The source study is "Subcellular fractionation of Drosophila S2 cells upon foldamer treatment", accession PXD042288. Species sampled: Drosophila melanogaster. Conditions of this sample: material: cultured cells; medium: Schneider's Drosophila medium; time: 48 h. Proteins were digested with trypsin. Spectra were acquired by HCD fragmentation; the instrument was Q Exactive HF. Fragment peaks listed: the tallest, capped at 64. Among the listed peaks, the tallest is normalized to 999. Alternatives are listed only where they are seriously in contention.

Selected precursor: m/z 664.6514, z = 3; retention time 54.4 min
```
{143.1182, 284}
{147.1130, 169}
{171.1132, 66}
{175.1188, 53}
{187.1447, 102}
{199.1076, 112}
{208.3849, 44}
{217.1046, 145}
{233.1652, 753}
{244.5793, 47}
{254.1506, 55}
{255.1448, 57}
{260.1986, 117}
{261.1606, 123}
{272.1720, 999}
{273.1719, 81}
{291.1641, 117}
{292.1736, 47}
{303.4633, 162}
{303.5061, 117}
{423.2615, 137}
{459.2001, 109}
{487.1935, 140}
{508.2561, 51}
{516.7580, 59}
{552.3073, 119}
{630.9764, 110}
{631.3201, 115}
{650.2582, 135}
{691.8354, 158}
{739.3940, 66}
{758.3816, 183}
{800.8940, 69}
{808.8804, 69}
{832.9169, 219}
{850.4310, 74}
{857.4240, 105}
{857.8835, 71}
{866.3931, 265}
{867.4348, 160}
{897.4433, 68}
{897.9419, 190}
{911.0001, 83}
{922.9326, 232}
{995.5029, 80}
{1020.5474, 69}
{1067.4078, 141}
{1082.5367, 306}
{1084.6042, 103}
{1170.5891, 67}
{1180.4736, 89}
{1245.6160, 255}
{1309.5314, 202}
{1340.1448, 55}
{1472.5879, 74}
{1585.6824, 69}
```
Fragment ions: {"147.1130": "y1", "260.1986": "y2", "423.2615": "y3", "552.3073": "y4", "867.4348": "y7", "995.5029": "y8", "1082.5367": "y9", "1245.6160": "y10", "691.8354": "y11^2", "808.8804": "y13^2", "866.3931": "y14^2", "922.9326": "y15^2", "261.1606": "b2", "850.4310": "y7-NH3", "1309.5314": "b11-H2O", "857.8835": "b14-H2O^2", "233.1652": "a2", "487.1935": "int DSFH"}
Call: FLDSFHYSQSDIEYLK (high)
Modified residues: none
Elemental formula: C93H130N20O29
Calculated monoisotopic mass: 1990.9313 Da
Mass error: +0.6 ppm
Intensity explained: 42%
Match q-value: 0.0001
Taxon: Drosophila melanogaster
Measured neutral mass: 1990.932 Da